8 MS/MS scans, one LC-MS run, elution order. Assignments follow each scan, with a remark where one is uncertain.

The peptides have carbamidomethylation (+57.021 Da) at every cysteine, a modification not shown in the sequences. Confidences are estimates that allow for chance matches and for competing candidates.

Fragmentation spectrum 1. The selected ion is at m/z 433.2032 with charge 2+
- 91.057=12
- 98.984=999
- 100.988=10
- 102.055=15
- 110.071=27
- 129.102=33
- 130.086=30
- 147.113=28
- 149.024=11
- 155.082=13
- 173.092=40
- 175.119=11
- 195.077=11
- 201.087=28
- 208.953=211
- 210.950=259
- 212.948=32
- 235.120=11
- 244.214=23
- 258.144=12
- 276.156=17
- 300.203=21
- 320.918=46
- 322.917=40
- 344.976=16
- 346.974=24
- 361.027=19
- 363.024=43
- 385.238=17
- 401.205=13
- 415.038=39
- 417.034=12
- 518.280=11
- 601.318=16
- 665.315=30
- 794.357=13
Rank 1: AEM(ox)EIEK
How sure: very likely
Other possibilities: -
Formula: C35H60N8O15S; Share of listed intensity explained: 13%; Bond coverage: 5 of 6; Observed mass: 864.392 Da
Ion assignments: 173.092 (a2) | 129.102 (y1-H2O) | 130.086 (y1-NH3) | 665.315 (y5) | 201.087 (b2) | 147.113 (y1) | 276.156 (y2) | 601.318 (y5-CH4SO) | 102.055 (imm E) | 794.357 (y6) | 401.205 (precursor-CH4SO++) | 258.144 (y2-H2O) | 518.280 (y4)

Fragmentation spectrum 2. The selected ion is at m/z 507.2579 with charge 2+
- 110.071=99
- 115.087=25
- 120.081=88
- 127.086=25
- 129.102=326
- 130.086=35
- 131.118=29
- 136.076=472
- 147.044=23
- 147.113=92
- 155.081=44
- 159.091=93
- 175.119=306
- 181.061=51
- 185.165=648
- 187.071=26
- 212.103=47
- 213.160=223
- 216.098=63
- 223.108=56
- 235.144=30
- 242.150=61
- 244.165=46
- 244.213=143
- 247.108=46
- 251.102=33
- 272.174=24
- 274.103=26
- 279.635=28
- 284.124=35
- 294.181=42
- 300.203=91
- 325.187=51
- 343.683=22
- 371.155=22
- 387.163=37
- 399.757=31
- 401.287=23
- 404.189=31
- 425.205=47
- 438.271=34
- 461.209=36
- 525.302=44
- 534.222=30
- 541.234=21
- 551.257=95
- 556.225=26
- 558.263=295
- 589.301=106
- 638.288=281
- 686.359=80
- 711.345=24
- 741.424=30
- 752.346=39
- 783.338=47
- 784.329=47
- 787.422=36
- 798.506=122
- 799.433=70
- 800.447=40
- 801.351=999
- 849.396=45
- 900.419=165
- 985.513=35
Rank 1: IVYSFNDR
How sure: near certain
Other possibilities: -
Formula: C46H68N12O14; Share of listed intensity explained: 55%; Bond coverage: 6 of 7; Observed mass: 1012.501 Da
Ion assignments: 801.351 (y6) | 185.165 (a2) | 136.076 (imm Y) | 175.119 (y1) | 638.288 (y5) | 213.160 (b2) | 900.419 (y7) | 551.257 (y4) | 120.081 (imm F) | 223.108 (int YS-CO) | 783.338 (y6-H2O) | 784.329 (y6-NH3) | 387.163 (y3-NH3) | 251.102 (int YS) | 404.189 (y3)

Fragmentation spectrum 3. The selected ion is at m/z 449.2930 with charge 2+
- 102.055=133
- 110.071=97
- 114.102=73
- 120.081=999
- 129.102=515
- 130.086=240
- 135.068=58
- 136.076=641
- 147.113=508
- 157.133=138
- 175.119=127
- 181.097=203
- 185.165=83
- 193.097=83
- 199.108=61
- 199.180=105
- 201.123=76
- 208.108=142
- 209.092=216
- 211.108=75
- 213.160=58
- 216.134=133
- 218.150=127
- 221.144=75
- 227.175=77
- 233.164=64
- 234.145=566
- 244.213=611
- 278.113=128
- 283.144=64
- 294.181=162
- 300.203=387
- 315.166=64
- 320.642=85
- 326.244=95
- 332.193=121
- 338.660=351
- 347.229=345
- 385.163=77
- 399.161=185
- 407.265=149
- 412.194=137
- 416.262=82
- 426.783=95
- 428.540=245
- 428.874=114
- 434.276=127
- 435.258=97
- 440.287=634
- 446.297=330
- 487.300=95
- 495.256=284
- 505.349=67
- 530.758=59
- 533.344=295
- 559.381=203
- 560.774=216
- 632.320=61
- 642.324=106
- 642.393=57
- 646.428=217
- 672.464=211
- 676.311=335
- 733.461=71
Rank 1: QPLLVISK
How sure: near certain
Other possibilities: -
Formula: C42H76N10O11; Share of listed intensity explained: 39%; Bond coverage: 6 of 7; Observed mass: 896.571 Da
Ion assignments: 440.287 (precursor-H2O++) | 234.145 (y2) | 129.102 (y1-H2O) | 147.113 (y1) | 347.229 (y3) | 446.297 (y4) | 533.344 (b5-H2O) | 130.086 (y1-NH3) | 646.428 (b6-H2O) | 209.092 (b2-NH3) | 672.464 (y6) | 559.381 (y5) | 208.108 (b2-H2O) | 216.134 (y2-H2O) | 434.276 (b4-H2O) | 435.258 (b4-NH3) | 326.244 (int LLV) | 733.461 (b7-H2O)

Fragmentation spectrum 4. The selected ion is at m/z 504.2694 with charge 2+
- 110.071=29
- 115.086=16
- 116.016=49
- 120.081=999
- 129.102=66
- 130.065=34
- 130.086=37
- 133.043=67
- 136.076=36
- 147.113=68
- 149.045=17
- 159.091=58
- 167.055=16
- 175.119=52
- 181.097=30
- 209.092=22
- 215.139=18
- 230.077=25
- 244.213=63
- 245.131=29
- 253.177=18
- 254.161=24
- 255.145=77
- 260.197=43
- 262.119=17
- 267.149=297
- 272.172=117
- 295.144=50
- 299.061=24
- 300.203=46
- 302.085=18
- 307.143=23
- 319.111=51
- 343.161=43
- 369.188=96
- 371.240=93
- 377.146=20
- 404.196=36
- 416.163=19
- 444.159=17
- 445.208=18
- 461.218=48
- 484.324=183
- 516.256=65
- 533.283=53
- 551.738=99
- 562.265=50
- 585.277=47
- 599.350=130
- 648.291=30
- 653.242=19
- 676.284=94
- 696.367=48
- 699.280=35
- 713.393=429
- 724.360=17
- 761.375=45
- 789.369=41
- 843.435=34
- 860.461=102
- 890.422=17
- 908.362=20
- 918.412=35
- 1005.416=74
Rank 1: FFNDIVPR
How sure: near certain
Other possibilities: -
Formula: C48H70N12O12; Share of listed intensity explained: 60%; Bond coverage: 7 of 7; Observed mass: 1006.524 Da
Ion assignments: 120.081 (imm F) | 713.393 (y6) | 267.149 (a2) | 484.324 (y4) | 599.350 (y5) | 272.172 (y2) | 860.461 (y7) | 371.240 (y3) | 255.145 (y2-NH3) | 175.119 (y1) | 295.144 (b2) | 696.367 (y6-NH3) | 343.161 (int NDI) | 843.435 (y7-NH3) | 230.077 (int ND) | 254.161 (y2-H2O) | 377.146 (int FND) | 262.119 (int FN)

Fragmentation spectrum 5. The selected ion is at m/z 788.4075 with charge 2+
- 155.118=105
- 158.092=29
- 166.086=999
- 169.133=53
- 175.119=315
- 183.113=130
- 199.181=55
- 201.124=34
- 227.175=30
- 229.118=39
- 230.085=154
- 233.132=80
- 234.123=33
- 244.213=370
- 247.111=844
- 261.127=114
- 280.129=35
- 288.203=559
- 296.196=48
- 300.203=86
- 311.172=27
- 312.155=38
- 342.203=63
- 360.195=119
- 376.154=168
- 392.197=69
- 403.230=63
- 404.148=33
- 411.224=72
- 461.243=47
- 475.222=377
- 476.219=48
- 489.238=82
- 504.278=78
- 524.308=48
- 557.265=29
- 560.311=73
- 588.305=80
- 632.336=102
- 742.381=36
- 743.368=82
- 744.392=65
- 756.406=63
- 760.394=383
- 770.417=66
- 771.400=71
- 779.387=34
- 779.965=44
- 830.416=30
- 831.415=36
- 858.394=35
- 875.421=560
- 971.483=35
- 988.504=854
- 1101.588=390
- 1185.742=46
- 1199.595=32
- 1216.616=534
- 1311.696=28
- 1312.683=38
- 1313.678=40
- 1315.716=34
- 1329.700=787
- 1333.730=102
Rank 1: VM(ox)LDILDQQTDIR
How sure: near certain
Other possibilities: -
Formula: C66H114N18O24S; Share of listed intensity explained: 74%; Bond coverage: 11 of 12; Observed mass: 1574.800 Da
Ion assignments: 988.504 (y8) | 247.111 (b2) | 1329.700 (y11) | 875.421 (y7) | 288.203 (y2) | 1216.616 (y10) | 1101.588 (y9) | 760.394 (y6) | 475.222 (b4) | 175.119 (y1) | 376.154 (int M(ox)LD) | 183.113 (b2-CH4SO) | 360.195 (b3) | 261.127 (int M(ox)L) | 632.336 (y5) | 489.238 (int M(ox)LDI) | 743.368 (y6-NH3) | 233.132 (int M(ox)L-CO) | 588.305 (b5) | 504.278 (y4) | 560.311 (a5) | 411.224 (b4-CH4SO) | 403.230 (y3) | 756.406 (precursor-CH4SO++) | 342.203 (int LDI) | 199.181 (int IL-CO) | 296.196 (b3-CH4SO) | 524.308 (b5-CH4SO) | 1313.678 (y11-NH3 iso1) | 229.118 (int LD) | 1312.683 (y11-NH3) | 742.381 (y6-H2O) | 858.394 (y7-NH3) | 971.483 (y8-NH3) | 201.124 (int LD-CO) | 1199.595 (y10-NH3) | 227.175 (int IL) | 158.092 (y1-NH3) | 1311.696 (y11-H2O)

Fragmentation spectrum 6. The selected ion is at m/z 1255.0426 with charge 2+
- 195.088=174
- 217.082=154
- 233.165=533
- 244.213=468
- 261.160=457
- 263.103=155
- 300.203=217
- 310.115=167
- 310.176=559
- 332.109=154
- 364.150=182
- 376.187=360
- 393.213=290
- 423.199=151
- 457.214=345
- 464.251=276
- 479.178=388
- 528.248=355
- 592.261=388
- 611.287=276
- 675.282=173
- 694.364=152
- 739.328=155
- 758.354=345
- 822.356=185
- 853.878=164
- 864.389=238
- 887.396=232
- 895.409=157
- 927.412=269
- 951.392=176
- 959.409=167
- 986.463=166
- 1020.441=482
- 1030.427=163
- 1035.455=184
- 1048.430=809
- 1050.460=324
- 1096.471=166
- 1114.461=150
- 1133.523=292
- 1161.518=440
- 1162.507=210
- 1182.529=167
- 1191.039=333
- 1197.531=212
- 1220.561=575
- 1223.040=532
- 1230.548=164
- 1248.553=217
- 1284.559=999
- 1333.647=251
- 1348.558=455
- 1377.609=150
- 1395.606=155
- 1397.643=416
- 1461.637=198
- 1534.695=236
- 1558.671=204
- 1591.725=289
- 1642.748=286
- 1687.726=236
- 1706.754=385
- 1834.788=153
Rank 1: (pyro)-QSKCQNGYVSIEGICHNCSER
How sure: toss-up
Other possibilities: -
Observed mass: 2508.071 Da
Ion assignments: 1706.754 (y14-NH3) | 1248.553 (b11) | 1461.637 (y12) | 853.878 (y14-NH3++) | 1230.548 (b11-H2O) | 1030.427 (b9-H2O) | 1114.461 (y9-H2O) | 1377.609 (b12)

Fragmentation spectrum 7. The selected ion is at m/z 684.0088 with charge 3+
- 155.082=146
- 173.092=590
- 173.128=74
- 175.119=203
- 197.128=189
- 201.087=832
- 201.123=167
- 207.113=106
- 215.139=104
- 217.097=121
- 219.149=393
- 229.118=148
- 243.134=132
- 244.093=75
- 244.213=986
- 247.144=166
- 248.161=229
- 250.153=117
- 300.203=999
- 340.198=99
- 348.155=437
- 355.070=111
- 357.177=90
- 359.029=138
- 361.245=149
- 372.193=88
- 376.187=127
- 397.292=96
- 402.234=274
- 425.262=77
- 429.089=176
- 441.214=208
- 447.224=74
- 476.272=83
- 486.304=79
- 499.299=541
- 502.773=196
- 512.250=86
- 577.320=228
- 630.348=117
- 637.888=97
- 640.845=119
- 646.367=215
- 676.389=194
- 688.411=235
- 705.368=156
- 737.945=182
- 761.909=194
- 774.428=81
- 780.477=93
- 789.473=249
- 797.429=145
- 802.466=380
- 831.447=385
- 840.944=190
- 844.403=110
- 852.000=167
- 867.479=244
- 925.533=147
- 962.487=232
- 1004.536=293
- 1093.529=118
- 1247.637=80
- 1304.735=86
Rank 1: SGTLEINELMMGQFPGGIR
How sure: very likely
Other possibilities: -
Formula: C88H144N24O28S2; Share of listed intensity explained: 15%; Bond coverage: 8 of 18; Observed mass: 2049.005 Da
Ion assignments: 499.299 (y5) | 831.447 (y8) | 962.487 (y9) | 646.367 (y6) | 175.119 (y1) | 1093.529 (y10) | 250.153 (y5++) | 844.403 (b8) | 774.428 (y7)

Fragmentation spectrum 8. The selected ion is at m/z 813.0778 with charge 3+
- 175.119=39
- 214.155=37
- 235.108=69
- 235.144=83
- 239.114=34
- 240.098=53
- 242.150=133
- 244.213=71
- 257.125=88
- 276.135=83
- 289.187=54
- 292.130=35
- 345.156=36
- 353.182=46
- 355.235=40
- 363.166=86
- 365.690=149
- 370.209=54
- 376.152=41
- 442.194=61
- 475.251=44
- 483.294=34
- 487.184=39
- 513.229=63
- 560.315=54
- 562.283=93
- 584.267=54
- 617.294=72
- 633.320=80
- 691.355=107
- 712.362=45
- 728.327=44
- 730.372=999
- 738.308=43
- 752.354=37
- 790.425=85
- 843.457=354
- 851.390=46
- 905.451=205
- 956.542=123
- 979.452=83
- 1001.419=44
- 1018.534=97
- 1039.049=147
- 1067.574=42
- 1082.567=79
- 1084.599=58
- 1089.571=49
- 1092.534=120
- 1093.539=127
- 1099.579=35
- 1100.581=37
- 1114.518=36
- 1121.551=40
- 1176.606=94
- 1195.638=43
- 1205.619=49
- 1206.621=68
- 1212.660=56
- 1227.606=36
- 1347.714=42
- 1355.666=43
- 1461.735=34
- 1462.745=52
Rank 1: VYPEEMIQTGISAIDVMNSIAR
How sure: very likely
Other possibilities: -
Formula: C105H173N27O35S2; Share of listed intensity explained: 15%; Bond coverage: 8 of 21; Observed mass: 2436.212 Da
Ion assignments: 905.451 (y8) | 691.355 (y6) | 1018.534 (y9) | 1176.606 (y11) | 790.425 (y7) | 235.144 (a2) | 560.315 (y5) | 1089.571 (y10) | 175.119 (y1)

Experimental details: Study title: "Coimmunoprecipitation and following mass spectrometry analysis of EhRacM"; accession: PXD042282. Species: Entamoeba histolytica HM-1:IMSS. The study asks which proteins bind the Rho small GTPase EhRacM, a negative regulator of macropinocytosis in Entamoeba histolytica. HA-tagged EhRacM and an empty HA vector (mock) were expressed in trophozoites, crosslinked, and immunoprecipitated with anti-HA. Three independent co-IP pairs were analysed by shotgun proteomics. Digestion of the proteins employed trypsin. Which instrument? Orbitrap Fusion Lumos.